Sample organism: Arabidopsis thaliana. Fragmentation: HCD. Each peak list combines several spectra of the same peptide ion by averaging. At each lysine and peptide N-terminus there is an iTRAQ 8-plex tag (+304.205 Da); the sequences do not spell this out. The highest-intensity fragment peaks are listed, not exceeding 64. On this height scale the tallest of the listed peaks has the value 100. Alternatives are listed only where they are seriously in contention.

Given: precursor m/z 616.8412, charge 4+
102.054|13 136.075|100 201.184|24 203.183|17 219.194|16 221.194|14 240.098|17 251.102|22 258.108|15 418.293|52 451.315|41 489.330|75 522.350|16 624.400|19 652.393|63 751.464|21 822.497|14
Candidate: LAYVALDYEQELETAK (fairly confident)
PTMs: only the fixed ones | Monoisotopic mass: 2463.3358 Da | Intensity explained: 83% | Backbone bonds with an ion: 7 of 15 | Protein's organism: Arabidopsis thaliana | Stretches of unproven order: L6-T14
Annotation: [(136.075, "Imm-Y"), (489.330, "b2"), (652.393, "b3"), (418.293, "b1"), (451.315, "y1"), (751.464, "b4"), (624.400, "a3"), (240.098, "int EQ-H2O"), (522.350, "y2"), (258.108, "int EQ"), (822.497, "b5"), (102.054, "Imm-E")]